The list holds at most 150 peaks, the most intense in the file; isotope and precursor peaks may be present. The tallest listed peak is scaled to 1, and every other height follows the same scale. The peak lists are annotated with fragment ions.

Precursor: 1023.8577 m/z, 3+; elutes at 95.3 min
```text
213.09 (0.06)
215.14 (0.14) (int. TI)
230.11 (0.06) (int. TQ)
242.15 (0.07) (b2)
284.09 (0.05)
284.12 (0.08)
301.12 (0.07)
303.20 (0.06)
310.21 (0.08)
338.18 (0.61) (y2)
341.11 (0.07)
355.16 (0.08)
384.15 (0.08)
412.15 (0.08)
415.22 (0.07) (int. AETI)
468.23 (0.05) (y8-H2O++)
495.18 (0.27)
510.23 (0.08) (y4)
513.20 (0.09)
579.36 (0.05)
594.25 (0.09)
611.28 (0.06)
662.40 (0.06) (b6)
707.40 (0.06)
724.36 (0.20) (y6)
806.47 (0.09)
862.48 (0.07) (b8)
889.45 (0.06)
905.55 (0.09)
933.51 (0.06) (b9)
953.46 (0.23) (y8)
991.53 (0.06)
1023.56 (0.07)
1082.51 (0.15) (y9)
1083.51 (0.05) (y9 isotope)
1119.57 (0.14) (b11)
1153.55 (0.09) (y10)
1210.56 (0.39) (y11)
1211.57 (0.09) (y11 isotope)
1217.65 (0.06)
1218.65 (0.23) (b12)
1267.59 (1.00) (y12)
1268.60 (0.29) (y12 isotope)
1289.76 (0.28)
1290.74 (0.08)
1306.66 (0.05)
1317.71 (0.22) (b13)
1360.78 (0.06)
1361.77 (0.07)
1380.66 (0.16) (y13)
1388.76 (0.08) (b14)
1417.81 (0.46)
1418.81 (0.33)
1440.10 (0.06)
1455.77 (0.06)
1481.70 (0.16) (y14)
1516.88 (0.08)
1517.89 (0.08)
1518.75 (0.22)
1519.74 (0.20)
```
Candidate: LQLAHVAEAQ(+0.98)GVVAAETIGGAETQTLGDYR
Assignment confidence: 0.95
PTMs: deamidation on Q10; Formula: C132H213N37O47; Calculated mass: 3068.5415 Da; Intensity explained: 56%; Cleavages seen: 18 of 29; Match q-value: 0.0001; Source protein: Dihydrolipoyl dehydrogenase (lpdA, A0ACD4B9U1); Observed mass: 3068.551 Da; Residues the ladder does not order: L1-Q2, L3-V6, A7-E8, Q10-G11, A15-E16, T23-Q24, T25-L26, G27-D28, Y29-R30

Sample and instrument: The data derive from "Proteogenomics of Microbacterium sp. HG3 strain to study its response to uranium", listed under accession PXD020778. Taxonomy: Microbacterium sp. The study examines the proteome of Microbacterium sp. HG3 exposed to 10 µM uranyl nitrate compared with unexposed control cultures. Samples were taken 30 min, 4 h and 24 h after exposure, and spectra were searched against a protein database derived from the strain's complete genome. Sample details: strain: HG3. Proteins were digested with trypsin. Acquired on Q Exactive HF.